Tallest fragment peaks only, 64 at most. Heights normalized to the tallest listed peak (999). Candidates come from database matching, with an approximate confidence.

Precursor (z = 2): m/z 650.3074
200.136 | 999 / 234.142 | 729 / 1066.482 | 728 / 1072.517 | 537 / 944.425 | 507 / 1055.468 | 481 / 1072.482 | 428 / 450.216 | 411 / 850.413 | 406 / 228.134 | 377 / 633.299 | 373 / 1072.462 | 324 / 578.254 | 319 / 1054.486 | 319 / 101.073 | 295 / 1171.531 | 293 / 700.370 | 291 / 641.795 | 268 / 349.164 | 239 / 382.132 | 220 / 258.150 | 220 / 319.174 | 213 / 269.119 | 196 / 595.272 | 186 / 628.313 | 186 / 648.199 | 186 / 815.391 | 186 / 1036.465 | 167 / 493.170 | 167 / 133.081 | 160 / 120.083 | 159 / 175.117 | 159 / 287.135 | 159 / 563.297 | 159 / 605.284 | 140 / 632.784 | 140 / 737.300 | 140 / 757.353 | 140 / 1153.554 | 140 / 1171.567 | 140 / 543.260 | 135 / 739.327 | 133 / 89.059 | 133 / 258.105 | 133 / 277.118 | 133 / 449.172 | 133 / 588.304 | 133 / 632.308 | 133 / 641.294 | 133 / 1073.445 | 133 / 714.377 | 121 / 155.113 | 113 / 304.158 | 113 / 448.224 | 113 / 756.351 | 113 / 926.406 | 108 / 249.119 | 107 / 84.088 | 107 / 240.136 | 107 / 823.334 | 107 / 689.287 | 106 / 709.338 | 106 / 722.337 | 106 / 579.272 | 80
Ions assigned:
ion	m/z
a2	200.14
y2	234.14
b9	1066.48
y8	944.43
y9-NH3	1055.47
y9	1072.48
y4	450.22
b7	850.41
b2	228.13
y9-H2O	1054.49
a1	101.07
y6	700.37
prec-NH3 2+	641.80
int EDH	382.13
y7	815.39
y5	563.30
y10-H2O	1153.55
y10	1171.57
y8-H2O	926.41
Rank 1: [Carbamidomethyl]-AVQEDHITDSK (favoured, 80%)

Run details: The sample: organism: Helicobacter pylori. Digested with trypsin.